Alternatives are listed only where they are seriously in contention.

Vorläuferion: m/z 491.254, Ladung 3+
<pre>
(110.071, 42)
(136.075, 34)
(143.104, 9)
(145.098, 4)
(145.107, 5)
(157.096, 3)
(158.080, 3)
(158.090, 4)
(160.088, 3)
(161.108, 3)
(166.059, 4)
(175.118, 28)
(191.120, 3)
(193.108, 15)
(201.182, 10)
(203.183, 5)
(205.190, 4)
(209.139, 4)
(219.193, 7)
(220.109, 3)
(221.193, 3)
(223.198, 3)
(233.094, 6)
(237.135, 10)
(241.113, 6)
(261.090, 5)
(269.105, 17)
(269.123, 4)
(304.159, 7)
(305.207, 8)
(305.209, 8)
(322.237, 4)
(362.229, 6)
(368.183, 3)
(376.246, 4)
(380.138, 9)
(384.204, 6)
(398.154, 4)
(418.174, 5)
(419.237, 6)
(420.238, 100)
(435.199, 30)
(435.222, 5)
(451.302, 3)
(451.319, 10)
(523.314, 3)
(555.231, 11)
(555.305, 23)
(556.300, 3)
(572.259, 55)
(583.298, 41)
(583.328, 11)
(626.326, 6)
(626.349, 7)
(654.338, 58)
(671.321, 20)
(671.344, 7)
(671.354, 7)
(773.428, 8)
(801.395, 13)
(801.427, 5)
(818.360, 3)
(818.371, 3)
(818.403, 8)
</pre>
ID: [iTRAQ8plex]-DYAFVHMER [90%]
Monoisotopic mass: 1470.7232 Da
Matched intensity: 71%
Bonds covered: 8 of 8
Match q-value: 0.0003
Peaks accounted for:
- 420.238: b1
- 654.338: b3
- 572.259: y4
- 110.071: immonium H
- 583.298: b2
- 136.075: immonium Y
- 435.199: y3
- 175.118: y1
- 555.305: a2
- 671.321: y5
- 269.105: internal-HM
- 801.395: b4
- 555.231: y4-NH3
- 237.135: internal-VH
- 818.403: y6
- 305.209: cleaved tag
- 626.349: a3
- 304.159: y2
- 384.204: internal-FVH
- 233.094: internal-ME-CO
- 261.090: internal-ME
- 418.174: y3-NH3
- 158.090: y1-NH3
- 209.139: internal-VH-CO

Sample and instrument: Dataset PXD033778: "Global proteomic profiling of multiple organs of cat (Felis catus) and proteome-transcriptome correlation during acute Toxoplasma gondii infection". Organism(s): Felis catus. Recorded for this sample: time: 7 days post-infection. For digestion, trypsin was used. Instrument of acquisition: TripleTOF 5600.